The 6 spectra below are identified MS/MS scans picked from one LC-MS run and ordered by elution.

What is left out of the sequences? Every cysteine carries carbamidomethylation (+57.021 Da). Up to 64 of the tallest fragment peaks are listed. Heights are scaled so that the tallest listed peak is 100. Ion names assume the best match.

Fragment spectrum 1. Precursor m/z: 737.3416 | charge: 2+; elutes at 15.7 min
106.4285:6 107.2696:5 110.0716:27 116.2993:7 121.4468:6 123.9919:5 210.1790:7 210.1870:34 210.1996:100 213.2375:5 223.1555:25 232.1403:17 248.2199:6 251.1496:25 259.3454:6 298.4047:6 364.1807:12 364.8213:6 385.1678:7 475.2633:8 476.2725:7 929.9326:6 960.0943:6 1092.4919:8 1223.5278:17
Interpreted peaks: 232.1403 [y(2) +GR]; 475.2633 [y(4) +KD]; 1092.4919 [y(10)]; 1223.5278 [y(11) +M]; 251.1496 [b(2) +HL]; 364.1807 [b(3)-H2O]; 223.1555 [a(2)]; 110.0716 [imm H]
Best hit: HLMSQADTDKDGR [strong]
Mods: none | Monoisotopic mass: 1472.6678 Da | Error: +0.6 ppm | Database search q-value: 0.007 | Precursor neutral mass: 1472.669 Da | Stretches of unproven order: H1-L2, S4-D9, K10-D11, G12-R13

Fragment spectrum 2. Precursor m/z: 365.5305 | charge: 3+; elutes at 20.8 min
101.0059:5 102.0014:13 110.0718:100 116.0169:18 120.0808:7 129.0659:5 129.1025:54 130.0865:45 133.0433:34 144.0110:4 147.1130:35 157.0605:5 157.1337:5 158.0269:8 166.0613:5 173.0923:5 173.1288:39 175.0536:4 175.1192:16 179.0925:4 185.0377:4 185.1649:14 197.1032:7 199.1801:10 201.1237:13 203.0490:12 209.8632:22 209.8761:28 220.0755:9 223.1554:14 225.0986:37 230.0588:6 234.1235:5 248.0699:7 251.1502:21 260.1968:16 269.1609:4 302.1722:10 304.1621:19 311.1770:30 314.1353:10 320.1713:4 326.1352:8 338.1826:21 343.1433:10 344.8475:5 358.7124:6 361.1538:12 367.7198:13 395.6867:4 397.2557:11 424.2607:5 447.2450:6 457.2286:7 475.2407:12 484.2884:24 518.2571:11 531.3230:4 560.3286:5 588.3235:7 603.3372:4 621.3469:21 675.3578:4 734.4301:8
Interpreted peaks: 147.1130 [y(1) +K]; 260.1968 [y(2) +I]; 397.2557 [y(3) +H]; 484.2884 [y(4) +S]; 621.3469 [y(5) +H]; 311.1770 [y(5)++]; 734.4301 [y(6) +L]; 367.7198 [y(6)++]; 424.2607 [y(7)++ +L]; 248.0699 [b(2) +CS]; 361.1538 [b(3) +L]; 129.1025 [y(1)-H2O]; 130.0865 [y(1)-NH3]; 603.3372 [y(5)-H2O]; 302.1722 [y(5)-H2O++]; 358.7124 [y(6)-H2O++]; 230.0588 [b(2)-H2O]; 343.1433 [b(3)-H2O]; 133.0433 [a(1)]; 220.0755 [a(2)]; 173.1288 [internal-SL-CO]; 197.1032 [internal-HS-CO]; 201.1237 [internal-SL]; 223.1554 [internal-LH-CO]; 225.0986 [internal-HS]; 251.1502 [internal-LH]; 320.1713 [internal-LHS-H2O]; 338.1826 [internal-LHS]; 475.2407 [internal-LHSH]; 110.0718 [imm H]
Best hit: CSLLHSHIK [very strong]
Mods: only the fixed ones | Monoisotopic mass: 1093.5702 Da | Error: -0.5 ppm | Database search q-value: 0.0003 | Precursor neutral mass: 1093.570 Da | Stretches of unproven order: C1-S2

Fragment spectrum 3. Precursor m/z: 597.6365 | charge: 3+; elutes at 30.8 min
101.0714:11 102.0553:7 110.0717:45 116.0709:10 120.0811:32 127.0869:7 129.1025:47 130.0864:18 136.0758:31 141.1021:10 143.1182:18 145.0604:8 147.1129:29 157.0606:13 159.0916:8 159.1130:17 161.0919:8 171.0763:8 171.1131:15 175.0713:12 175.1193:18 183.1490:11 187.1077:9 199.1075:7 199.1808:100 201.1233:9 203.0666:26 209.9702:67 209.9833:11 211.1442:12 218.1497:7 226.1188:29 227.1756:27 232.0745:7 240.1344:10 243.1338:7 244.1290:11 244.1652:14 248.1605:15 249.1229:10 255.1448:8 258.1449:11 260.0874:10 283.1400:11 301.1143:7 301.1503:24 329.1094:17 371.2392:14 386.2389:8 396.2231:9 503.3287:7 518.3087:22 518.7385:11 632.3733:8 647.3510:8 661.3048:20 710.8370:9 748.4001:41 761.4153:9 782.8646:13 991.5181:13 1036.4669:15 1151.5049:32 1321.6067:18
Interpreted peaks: 147.1129 [y(1) +K]; 248.1605 [y(2) +T]; 503.3287 [y(4) +RV]; 632.3733 [y(5) +E]; 761.4153 [y(6) +E]; 1036.4669 [y(8) +CD]; 518.7385 [y(8)++]; 1151.5049 [y(9) +D]; 1321.6067 [y(11) +GI]; 661.3048 [y(11)++]; 710.8370 [y(12)++ +V]; 782.8646 [y(14)++ +GS]; 227.1756 [b(2) +IL]; 129.1025 [y(1)-H2O]; 130.0864 [y(1)-NH3]; 116.0709 [y(2)-NH3++]; 199.1808 [a(2)]; 226.1188 [internal-GSV-H2O]; 240.1344 [internal-LGS-H2O]; 244.1290 [internal-GSV]; 258.1449 [internal-LGS]; 301.1503 [internal-GSVG]; 102.0553 [imm E]
Best hit: ILGSVGIDCDEERVTK [very strong]
Mods: only the fixed ones | Monoisotopic mass: 1789.8880 Da | Error: -0.2 ppm | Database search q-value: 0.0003 | Precursor neutral mass: 1789.888 Da | Stretches of unproven order: G3-S4, G6-I7, C9-D10, R13-V14
Probable co-eluting peptide: SDGSVTEFPVR/2 at m/z 597.29, with 175.1193 [y(1)]; 203.0666 [b(2)]; 260.0874 [b(3)]; 371.2392 [y(3)]; 518.3087 [y(4)]; 647.3510 [y(5)]; 748.4001 [y(6)]; 991.5181 [y(9)]

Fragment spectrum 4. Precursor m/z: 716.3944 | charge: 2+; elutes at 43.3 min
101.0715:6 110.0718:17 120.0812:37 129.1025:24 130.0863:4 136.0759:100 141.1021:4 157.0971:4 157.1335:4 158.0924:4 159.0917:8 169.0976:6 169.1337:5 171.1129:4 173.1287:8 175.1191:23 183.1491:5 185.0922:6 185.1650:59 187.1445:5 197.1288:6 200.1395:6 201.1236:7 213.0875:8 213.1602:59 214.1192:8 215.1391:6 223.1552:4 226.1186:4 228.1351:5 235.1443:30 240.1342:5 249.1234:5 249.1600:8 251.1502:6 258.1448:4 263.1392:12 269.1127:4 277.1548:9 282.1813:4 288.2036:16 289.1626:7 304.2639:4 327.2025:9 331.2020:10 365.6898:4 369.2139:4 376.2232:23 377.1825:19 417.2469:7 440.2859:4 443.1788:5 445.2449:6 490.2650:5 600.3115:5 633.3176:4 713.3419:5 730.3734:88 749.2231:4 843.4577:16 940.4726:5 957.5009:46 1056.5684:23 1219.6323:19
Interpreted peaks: 175.1191 [y(1) +R]; 288.2036 [y(2) +L]; 417.2469 [y(3) +E]; 633.3176 [y(5) +SE]; 730.3734 [y(6) +P]; 365.6898 [y(6)++]; 843.4577 [y(7) +L]; 957.5009 [y(8) +N]; 1056.5684 [y(9) +V]; 1219.6323 [y(10) +Y]; 213.1602 [b(2) +VL]; 376.2232 [b(3) +Y]; 158.0924 [y(1)-NH3]; 713.3419 [y(6)-NH3]; 940.4726 [y(8)-NH3]; 185.1650 [a(2)]; 157.0971 [internal-PS-CO]; 185.0922 [internal-PS]; 200.1395 [internal-NL-CO]; 214.1192 [internal-VN]; 228.1351 [internal-NL]; 235.1443 [internal-YV-CO]; 249.1600 [internal-LY-CO]; 263.1392 [internal-YV]; 277.1548 [internal-LY]; 327.2025 [internal-VNL]; 377.1825 [internal-YVN]; 443.1788 [internal-PSEE]; 490.2650 [internal-LYVN]; 136.0759 [imm Y]
Best hit: VLYVNLPSEELR [very strong]
Mods: none | Monoisotopic mass: 1430.7769 Da | Error: -1.9 ppm | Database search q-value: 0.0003 | Precursor neutral mass: 1430.774 Da | Stretches of unproven order: V1-L2, S8-E9

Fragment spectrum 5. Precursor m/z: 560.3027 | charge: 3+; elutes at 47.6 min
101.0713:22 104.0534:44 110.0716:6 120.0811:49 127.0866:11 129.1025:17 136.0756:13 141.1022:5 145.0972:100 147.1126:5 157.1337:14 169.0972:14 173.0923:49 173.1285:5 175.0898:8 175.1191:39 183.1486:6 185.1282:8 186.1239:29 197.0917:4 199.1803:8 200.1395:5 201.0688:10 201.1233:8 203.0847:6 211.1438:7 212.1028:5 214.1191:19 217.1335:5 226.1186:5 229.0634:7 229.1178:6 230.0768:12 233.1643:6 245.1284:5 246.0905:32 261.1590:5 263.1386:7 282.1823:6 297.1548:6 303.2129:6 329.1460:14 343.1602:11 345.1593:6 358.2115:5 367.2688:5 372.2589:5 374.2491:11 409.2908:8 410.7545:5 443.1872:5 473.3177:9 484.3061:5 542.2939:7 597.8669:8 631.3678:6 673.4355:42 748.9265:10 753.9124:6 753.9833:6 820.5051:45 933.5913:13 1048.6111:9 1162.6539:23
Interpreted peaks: 175.1191 [y(1) +R]; 303.2129 [y(2) +K]; 374.2491 [y(3) +A]; 473.3177 [y(4) +V]; 673.4355 [y(6) +LS]; 820.5051 [y(7) +F]; 410.7545 [y(7)++]; 933.5913 [y(8) +L]; 1048.6111 [y(9) +D]; 1162.6539 [y(10) +N]; 631.3678 [y(11)++ +V]; 753.9124 [y(13)++ +MN]; 173.0923 [b(2) +TA]; 145.0972 [a(2)]; 173.1285 [internal-LS-CO]; 175.0898 [internal-AM-CO]; 186.1239 [internal-NV-CO]; 200.1395 [internal-AK]; 201.1233 [internal-LS]; 203.0847 [internal-AM]; 214.1191 [internal-NV]; 229.1178 [internal-DL]; 230.0768 [internal-ND]; 233.1643 [internal-LF-CO]; 246.0905 [internal-MN]; 261.1590 [internal-LF]; 329.1460 [internal-VND]; 343.1602 [internal-NDL]; 345.1593 [internal-MNV]; 443.1872 [internal-NVND]; 104.0534 [imm M]; 120.0811 [imm F]
Best hit: TAMNVNDLFLSVAKR [very strong]
Mods: none | Monoisotopic mass: 1677.8872 Da | Error: -0.6 ppm | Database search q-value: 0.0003 | Precursor neutral mass: 1677.886 Da | Stretches of unproven order: T1-A2, M3-N4, L10-S11

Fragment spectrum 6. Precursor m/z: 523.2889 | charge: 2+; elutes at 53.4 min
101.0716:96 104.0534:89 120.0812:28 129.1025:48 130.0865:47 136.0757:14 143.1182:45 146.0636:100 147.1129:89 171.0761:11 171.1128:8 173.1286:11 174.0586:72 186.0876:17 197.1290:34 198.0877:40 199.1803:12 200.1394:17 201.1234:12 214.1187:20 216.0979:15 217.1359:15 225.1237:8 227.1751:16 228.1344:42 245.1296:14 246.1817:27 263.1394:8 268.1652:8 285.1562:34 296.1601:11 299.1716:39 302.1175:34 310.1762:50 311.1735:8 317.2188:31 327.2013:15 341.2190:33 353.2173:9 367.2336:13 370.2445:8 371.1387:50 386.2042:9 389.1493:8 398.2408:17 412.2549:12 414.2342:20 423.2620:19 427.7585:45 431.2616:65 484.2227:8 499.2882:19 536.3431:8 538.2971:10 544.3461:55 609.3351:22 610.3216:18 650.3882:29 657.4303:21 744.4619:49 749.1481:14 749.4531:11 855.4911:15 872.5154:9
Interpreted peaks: 147.1129 [y(1) +K]; 246.1817 [y(2) +V]; 317.2188 [y(3) +A]; 431.2616 [y(4) +N]; 544.3461 [y(5) +I]; 657.4303 [y(6) +L]; 744.4619 [y(7) +S]; 872.5154 [y(8) +Q]; 174.0586 [b(1) +(ac)-M]; 302.1175 [b(2) +Q]; 389.1493 [b(3) +S]; 129.1025 [y(1)-H2O]; 130.0865 [y(1)-NH3]; 414.2342 [y(4)-NH3]; 855.4911 [y(8)-NH3]; 427.7585 [y(8)-H2O++]; 371.1387 [b(3)-H2O]; 484.2227 [b(4)-H2O]; 146.0636 [a(1)]; 143.1182 [internal-AV-CO]; 171.1128 [internal-AV]; 173.1286 [internal-SL-CO]; 186.0876 [internal-NA]; 198.0877 [internal-QS-H2O]; 199.1803 [internal-LI-CO]; 200.1394 [internal-IN-CO]; 201.1234 [internal-SL]; 216.0979 [internal-QS]; 227.1751 [internal-LI]; 228.1344 [internal-IN]; 285.1562 [internal-NAV]; 299.1716 [internal-INA]; 341.2190 [internal-LIN]; 398.2408 [internal-INAV]; 412.2549 [internal-LINA]; 101.0716 [imm Q]; 104.0534 [imm M]
Best hit: (ac)-MQSLINAVK [very strong]
Mods: acetylation on the N-terminus | Monoisotopic mass: 1044.5638 Da | Error: -0.5 ppm | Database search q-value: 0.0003 | Precursor neutral mass: 1044.563 Da | Stretches of unproven order: none

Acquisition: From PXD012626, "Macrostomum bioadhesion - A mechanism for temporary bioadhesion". The sample derives from Macrostomum lignano. Sample conditions: strain: DV1. Protein cleavage by trypsin. Data were collected with HCD fragmentation on Q Exactive.